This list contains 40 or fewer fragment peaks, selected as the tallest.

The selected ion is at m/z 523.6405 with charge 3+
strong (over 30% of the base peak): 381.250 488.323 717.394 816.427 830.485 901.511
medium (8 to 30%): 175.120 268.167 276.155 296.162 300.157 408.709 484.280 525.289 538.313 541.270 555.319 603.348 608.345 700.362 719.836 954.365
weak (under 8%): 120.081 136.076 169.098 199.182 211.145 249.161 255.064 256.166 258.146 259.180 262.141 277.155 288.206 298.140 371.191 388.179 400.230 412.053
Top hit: AALLDALALNDSLLR (99%)
Mods: none | Precursor error: +4.0 ppm | Backbone bonds with an ion: 10 of 14 | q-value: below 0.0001 | Source protein: Transportin-3 (BN1205_081450, V4ZEH7) | Residues: 271-285 | Species: Toxoplasma gondii | Observed mass: 1567.900 Da
Annotation:
175.120 → y1
256.166 → b3
288.206 → y2
300.157 → int LDA
484.280 → b5
488.323 → y4
555.319 → b6
603.348 → y5
700.362 → y6-NH3
717.394 → y6
830.485 → y7
901.511 → y8

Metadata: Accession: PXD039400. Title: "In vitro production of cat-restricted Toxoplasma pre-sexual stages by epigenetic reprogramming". Species listed for the study: Homo sapiens and Toxoplasma gondii RH. Sample conditions: strain: RH AP2XII-1 mAID / AP2XI-2 mAID; material: infected human foreskin fibroblast cells; genotype: AP2XII-1 and AP2XI-2 conditional double knockdown (auxin-inducible degron); treatment: indole-3-acetic acid (AP2 depletion); time: 48 h; medium: DMEM with 10% fetal bovine serum. Cleavage enzyme: trypsin. Instrument: Q Exactive HF.